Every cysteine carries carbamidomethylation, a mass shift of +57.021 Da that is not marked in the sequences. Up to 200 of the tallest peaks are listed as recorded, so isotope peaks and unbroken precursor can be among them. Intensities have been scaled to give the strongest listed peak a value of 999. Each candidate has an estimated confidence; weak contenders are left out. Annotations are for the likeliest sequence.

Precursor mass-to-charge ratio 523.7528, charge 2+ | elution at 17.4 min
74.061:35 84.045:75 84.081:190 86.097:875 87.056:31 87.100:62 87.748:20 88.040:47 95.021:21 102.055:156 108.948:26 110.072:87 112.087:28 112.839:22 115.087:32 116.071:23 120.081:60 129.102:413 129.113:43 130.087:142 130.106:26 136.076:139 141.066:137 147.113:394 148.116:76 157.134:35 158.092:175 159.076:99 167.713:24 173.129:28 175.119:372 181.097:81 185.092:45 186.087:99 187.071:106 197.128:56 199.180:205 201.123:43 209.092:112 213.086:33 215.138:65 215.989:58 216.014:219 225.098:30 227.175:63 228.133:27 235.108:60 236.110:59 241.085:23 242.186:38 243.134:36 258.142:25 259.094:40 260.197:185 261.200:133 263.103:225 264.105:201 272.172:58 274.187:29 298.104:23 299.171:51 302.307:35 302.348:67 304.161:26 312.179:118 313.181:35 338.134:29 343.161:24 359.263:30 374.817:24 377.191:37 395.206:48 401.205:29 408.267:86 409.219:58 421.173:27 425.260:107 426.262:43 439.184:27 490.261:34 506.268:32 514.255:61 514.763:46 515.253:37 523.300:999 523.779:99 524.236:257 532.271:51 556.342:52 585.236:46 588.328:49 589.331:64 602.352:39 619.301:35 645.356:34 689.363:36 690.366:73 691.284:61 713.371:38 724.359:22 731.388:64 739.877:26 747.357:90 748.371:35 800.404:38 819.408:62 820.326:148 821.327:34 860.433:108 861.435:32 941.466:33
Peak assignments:
y1 +K	147.11
y2 +L	260.20
y3 +V	359.26
y5 +NE	602.35
y6 +E	731.39
y7 +E	860.43
b2 +AD	187.07
y1-H2O	129.10
y1-NH3	130.09
y2-H2O	242.19
y6-H2O	713.37
b3-H2O	298.10
a2	159.08
NEV internal	343.16
imm(E-H2O)	84.05
imm(K-NH3)	84.08
imm(L/I)	86.10
imm(N)	87.06
imm(D)	88.04
imm(E)	102.06
imm(L/I) iso1	87.10
y1-H2O iso1	130.11
y1 iso1	148.12
y7 iso1	861.44
Matches: {"ADEENEVLK": "99%"}
Mods: none | Formula: C43H71N11O19 | Precursor error: -1.6 ppm | Bonds covered: 6 of 8 | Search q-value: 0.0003 | Measured neutral mass: 1045.491 Da

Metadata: Source species: Giardia duodenalis assemblage B. Sample details: strain: WBC6; material: trophozoites; genotype: wild type (untransfected); medium: modified TYI-S-33. The protease here was trypsin. Which instrument and fragmentation? Q Exactive HF and HCD.